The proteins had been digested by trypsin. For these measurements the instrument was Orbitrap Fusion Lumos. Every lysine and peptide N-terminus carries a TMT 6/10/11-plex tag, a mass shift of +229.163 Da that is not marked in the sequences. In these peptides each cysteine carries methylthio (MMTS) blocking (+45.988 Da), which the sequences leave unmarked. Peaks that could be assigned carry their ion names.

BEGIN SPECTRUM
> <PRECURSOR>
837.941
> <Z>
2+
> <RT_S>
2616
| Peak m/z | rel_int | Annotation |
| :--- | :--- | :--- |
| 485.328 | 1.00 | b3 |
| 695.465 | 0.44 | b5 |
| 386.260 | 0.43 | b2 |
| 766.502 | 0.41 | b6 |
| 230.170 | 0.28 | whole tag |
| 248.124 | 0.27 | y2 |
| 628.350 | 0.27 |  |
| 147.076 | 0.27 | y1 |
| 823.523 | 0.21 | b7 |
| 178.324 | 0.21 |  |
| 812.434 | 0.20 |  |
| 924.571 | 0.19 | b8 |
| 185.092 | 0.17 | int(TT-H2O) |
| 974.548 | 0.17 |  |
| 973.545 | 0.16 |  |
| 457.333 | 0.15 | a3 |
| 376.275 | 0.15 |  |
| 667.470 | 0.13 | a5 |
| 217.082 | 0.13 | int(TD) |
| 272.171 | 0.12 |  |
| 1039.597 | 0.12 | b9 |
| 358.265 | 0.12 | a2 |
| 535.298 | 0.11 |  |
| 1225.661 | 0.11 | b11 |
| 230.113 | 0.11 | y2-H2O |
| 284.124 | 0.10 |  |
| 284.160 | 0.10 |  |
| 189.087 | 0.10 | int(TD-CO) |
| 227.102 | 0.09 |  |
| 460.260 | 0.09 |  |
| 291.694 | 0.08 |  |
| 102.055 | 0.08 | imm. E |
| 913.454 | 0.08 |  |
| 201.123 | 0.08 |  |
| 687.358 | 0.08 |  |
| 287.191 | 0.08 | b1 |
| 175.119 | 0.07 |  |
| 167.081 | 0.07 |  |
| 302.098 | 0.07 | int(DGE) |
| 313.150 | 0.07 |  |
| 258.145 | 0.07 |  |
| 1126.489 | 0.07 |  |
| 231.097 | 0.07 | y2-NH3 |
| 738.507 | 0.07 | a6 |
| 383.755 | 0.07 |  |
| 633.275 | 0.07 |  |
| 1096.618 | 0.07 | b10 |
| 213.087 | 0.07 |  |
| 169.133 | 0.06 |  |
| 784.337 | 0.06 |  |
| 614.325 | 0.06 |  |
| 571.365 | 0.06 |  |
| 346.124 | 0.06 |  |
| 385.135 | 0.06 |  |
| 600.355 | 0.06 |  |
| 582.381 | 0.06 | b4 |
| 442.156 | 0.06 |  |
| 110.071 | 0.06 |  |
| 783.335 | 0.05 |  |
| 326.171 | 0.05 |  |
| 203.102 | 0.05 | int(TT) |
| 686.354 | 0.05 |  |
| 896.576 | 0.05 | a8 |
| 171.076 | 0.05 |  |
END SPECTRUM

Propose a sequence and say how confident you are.
1. GVVPLAGTDGETTTQ (99%)

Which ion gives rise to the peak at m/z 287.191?
m/z 287.191 is identified as b1, representing the first residue (G), charge 1+.

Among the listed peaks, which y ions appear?
y1 and y2.